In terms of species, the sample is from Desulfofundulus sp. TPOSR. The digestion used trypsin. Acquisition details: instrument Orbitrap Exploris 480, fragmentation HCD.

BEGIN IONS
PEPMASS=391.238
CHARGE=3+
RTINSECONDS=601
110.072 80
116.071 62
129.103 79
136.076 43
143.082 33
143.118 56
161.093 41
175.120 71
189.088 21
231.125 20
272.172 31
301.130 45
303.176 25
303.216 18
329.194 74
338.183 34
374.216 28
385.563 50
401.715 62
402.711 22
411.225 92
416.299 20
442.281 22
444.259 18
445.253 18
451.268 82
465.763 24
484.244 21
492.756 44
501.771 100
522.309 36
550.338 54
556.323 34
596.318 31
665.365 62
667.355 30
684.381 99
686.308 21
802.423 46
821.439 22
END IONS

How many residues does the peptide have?
9 residues long.

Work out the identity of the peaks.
{"175.120": "y1 +R", "338.183": "y2 +Y", "451.268": "y3 +L", "550.338": "y4 +V", "665.365": "y5 +D", "802.423": "y6 +H", "401.715": "y6(2+)", "465.763": "y7(2+) +K", "522.309": "y8(2+) +L", "303.176": "b5-NH3(2+)", "385.563": "p-NH3(3+)", "110.072": "imm H", "136.076": "imm Y"}

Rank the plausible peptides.
  KLKHDVLYR | 0.99
Probable co-eluting peptide: STYHQNLGPR (3+), giving b2 189.088, y2 272.172, y3 329.194, y4 442.281, y5 556.323, y6 684.381, y7 821.439